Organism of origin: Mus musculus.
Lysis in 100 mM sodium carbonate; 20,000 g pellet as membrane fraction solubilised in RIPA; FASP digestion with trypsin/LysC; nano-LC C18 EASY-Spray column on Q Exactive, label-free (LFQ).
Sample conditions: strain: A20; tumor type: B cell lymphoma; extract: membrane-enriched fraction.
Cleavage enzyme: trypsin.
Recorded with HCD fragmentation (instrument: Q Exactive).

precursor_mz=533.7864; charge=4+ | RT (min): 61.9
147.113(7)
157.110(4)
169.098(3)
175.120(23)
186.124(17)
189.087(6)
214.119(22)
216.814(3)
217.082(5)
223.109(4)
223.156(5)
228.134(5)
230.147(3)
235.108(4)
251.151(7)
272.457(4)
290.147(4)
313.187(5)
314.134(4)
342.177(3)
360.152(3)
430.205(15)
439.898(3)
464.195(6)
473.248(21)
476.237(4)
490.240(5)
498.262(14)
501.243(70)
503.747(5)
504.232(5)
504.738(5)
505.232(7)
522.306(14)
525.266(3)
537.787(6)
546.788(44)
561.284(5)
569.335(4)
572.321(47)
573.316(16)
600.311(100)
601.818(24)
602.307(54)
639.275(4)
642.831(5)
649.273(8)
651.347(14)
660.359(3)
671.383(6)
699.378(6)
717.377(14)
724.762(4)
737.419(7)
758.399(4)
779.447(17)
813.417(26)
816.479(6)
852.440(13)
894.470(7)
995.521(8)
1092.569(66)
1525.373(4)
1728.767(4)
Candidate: RSEGAVVNVQPTDKEFTVR
Chance of being right: 0.99
Mods: none
Error: +6.7 ppm
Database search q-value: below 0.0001
Protein match: Immunoglobulin superfamily member 3 (Igsf3, Q6ZQA6)
Peak labels: 157.110 -> y1-H2O | 175.120 -> y1 | 186.124 -> internal-VN-CO | 189.087 -> internal-SE-CO | 214.119 -> internal-VN | 217.082 -> internal-SE | 228.134 -> internal-VQ | 313.187 -> internal-VVN | 314.134 -> internal-PTD | 342.177 -> internal-NVQ | 430.205 -> b4 | 473.248 -> a5 | 498.262 -> y8 2+ | 501.243 -> b5 | 522.306 -> y4 | 537.787 -> y9-H2O 2+ | 546.788 -> y9 2+ | 572.321 -> a6 | 600.311 -> b6 | 601.818 -> y10-H2O 2+ | 602.307 -> y10-NH3 2+ | 651.347 -> y5 | 660.359 -> y11 2+ | 671.383 -> a7 | 699.378 -> b7 | 717.377 -> y12 2+ | 758.399 -> y13-NH3 2+ | 779.447 -> y6 | 813.417 -> b8 | 894.470 -> y7 | 995.521 -> y8 | 1092.569 -> y9